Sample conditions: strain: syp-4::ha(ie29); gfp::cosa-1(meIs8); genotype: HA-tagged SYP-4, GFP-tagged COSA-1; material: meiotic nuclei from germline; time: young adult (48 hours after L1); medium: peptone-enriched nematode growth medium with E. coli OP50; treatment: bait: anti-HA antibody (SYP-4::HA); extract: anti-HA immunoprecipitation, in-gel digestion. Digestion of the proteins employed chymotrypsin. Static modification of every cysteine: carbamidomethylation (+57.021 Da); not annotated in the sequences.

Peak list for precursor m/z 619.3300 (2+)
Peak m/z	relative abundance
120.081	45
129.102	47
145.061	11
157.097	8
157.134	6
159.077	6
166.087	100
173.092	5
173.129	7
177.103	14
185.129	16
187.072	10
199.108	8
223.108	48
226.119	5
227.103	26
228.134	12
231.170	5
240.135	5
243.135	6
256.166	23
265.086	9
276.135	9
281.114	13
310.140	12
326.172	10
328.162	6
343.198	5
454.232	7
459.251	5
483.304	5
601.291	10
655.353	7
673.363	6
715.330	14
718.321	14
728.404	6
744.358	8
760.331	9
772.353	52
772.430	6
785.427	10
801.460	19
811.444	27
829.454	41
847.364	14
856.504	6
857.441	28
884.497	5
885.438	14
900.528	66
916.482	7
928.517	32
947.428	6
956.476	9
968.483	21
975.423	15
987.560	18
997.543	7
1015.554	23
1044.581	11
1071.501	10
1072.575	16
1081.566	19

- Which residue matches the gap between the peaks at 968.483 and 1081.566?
  The separation is 113.083, consistent with leucine or isoleucine (L/I) at residue mass 113.084.

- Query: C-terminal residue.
  Phenylalanine, symbol F.

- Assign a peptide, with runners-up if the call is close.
  GVIGRTSGTVSGF
ID confidence: 99%
Runners-up: none

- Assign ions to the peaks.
  166.087 = y1, 223.108 = y2, 310.140 = y3, 968.483 = y10, 1081.566 = y11, 157.097 = b2, 483.304 = b5, 728.404 = b8, 829.454 = b9, 928.517 = b10, 1015.554 = b11, 1072.575 = b12, 811.444 = b9-H2O, 997.543 = b11-H2O, 129.102 = a2, 801.460 = a9, 900.528 = a10, 987.560 = a11, 1044.581 = a12, 145.061 = internal SG, 159.077 = internal GT, 120.081 = imm. F

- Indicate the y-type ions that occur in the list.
  y1, y2, y3, y10 and y11.

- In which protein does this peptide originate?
  Cytochrome c 2.1 (cyc-2.1, P19974), residues 39 to 51.

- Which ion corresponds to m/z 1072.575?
  The peak at m/z 1072.575 is the ion b12, which here means the first 12 residues (GVIGRTSGTVSG), charge 1+.

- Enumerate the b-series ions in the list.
  b2, b5, b8, b9, b10, b11 and b12.